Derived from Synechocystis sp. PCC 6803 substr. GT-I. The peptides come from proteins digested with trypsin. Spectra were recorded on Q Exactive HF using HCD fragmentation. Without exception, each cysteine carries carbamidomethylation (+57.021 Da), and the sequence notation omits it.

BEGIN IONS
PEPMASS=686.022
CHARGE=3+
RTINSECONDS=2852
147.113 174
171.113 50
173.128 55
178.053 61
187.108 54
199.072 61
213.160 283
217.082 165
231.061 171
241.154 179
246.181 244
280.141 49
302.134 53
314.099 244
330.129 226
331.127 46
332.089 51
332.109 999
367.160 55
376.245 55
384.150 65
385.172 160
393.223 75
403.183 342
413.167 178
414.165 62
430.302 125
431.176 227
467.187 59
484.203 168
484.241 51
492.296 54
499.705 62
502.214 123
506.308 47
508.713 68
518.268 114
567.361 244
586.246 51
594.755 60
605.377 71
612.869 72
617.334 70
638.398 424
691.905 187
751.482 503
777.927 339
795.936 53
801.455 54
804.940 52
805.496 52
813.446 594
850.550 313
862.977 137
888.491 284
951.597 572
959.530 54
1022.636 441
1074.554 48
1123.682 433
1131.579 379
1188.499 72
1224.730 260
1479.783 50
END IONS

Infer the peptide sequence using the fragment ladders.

A neutral mass of 2055.044 Da follows from the precursor at m/z 686.022 with charge 3+.

For the y series, read from the C-terminus and start from water plus a proton (19.018):
y1 147.113: +128.095 = K
y2 246.181: +99.068 = V
y4 430.302: +184.121 = a gap consistent with A + L/I
y5 567.361: +137.059 = H
y6 638.398: +71.037 = A
y7 751.482: +113.084 = L/I
y8 850.550: +99.068 = V
y9 951.597: +101.047 = T
y10 1022.636: +71.039 = A
y11 1123.682: +101.046 = T
y12 1224.730: +101.048 = T
The last y ion falls 831.32 short of MH+, which corresponds to a stretch of undetermined residues

b ions read from the N-terminal end; the starting point is a proton (1.007):
b2 217.082: +216.075 = a gap consistent with D + T, or E + S
b3 332.109: +115.027 = D
b4 431.176: +99.067 = V
b5 502.214: +71.038 = A

Across the two ladders, b 502.214 to the complement of y 1224.730: 330.11 = a stretch of undetermined residues

Partial sequence: {216.075}DVA{330.11}TTATVLAH{184.121}VK. L is written for L/I.

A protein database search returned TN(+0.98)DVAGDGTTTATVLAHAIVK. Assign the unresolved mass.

- TN(+0.98): calculated 216.075, observed 216.075
- GDGT: calculated 330.118, observed 330.11
- AI: calculated 184.121, observed 184.121
The whole peptide comes to 2055.048 Da, against 2055.044 measured.

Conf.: secure
What each peak is: 332.109 = b3, 813.446 = y17²⁺, 951.597 = y9, 751.482 = y7, 1022.636 = y10, 1123.682 = y11, 638.398 = y6, 403.183 = a4, 777.927 = y16²⁺, 850.550 = y8, 213.160 = int(VL), 1224.730 = y12, 567.361 = y5, 314.099 = b3-H2O, 246.181 = y2, 431.176 = b4, 330.129 = int(N(+0.98)DV), 691.905 = y14²⁺, 413.167 = b4-H2O, 147.113 = y1, 231.061 = int(N(+0.98)D), 484.203 = b5-H2O, 217.082 = b2, 862.977 = y18²⁺, 430.302 = y4, 502.214 = b5, 393.223 = int(LAHA), 1188.499 = b13-H2O, 612.869 = y12²⁺, 199.072 = b2-H2O, 376.245 = y7²⁺, 804.940 = y17-NH3²⁺, 171.113 = int(VA), 280.141 = int(AHA), 331.127 = int(GDGT)